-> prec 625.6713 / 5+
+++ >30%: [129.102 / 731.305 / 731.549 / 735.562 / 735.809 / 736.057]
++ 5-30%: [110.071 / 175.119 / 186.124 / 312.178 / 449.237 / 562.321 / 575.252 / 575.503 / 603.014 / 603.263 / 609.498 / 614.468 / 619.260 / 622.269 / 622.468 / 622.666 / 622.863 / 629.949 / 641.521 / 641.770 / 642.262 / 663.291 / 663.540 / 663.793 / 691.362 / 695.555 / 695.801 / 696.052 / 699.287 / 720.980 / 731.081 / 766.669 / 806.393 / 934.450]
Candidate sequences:
1) GKC(cam)ESHQHGSEEREEGSHEQDELHHR [firm, 99%]
Mods: carbamidomethylation on C3
Molecular formula: C123H186N46O49S
Error: +0.1 ppm
Matched intensity: 37%
Bond coverage: 13 of 25
Precursor neutral mass: 3123.320 Da
Peak labels: {"H immonium": 110.071, "y1": 175.119, "b2": 186.124, "y2": 312.178, "y3": 449.237, "y4": 562.321, "b11++": 619.260, "parent-NH3^5": 622.269, "parent-NH3^5 iso1": 622.468, "parent-NH3^5 iso2": 622.666, "parent-NH3^5 iso3": 622.863, "y15+++": 629.949, "b17+++": 642.262, "y11-H2O++": 663.793, "y5": 691.362, "b6": 699.287, "y18+++": 720.980, "y19+++": 766.669, "y6": 806.393, "y7": 934.450}

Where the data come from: Sample conditions: run type: standard. Fragmentation: HCD. Sample: chemically synthesised peptides.